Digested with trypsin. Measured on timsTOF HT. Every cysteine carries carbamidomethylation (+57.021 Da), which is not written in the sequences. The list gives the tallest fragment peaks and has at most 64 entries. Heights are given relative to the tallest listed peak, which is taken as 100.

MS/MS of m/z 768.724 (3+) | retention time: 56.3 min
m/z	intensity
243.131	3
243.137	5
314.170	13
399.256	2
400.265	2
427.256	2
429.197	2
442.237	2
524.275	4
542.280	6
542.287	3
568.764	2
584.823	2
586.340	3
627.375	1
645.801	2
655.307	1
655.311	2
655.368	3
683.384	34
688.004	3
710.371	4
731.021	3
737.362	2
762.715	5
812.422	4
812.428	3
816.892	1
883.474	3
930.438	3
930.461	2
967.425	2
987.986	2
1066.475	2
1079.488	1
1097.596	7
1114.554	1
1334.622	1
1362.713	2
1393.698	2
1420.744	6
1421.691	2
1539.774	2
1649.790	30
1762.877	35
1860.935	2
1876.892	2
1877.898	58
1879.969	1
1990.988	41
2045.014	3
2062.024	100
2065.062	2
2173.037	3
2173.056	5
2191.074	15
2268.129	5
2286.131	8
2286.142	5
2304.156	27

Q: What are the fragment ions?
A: 243.131 -> b2+; 314.170 -> b3+; 400.265 -> y3+; 427.256 -> b4+; 429.197 -> int EALD; 442.237 -> y8++; 524.275 -> b5-H2O+; 542.280 -> b5+; 568.764 -> b11++; 584.823 -> y11++; 627.375 -> a6+; 645.801 -> b13-H2O++; 655.368 -> b6+; 683.384 -> y6+; 710.371 -> y14++; 762.715 -> precursor-H2O+++; 812.428 -> y7+; 816.892 -> y16-NH3++; 883.474 -> y8+; 1097.596 -> y10+; 1362.713 -> y13+; 1393.698 -> a14+; 1421.691 -> b14+; 1649.790 -> y16+; 1762.877 -> y17+; 1877.898 -> y18+; 1990.988 -> y19+; 2045.014 -> y20-NH3+; 2062.024 -> y20+; 2173.056 -> y21-H2O+; 2191.074 -> y21+; 2304.156 -> precursor+

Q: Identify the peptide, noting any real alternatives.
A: LEALDLDDGGHATLAEPGEKPR (0.99)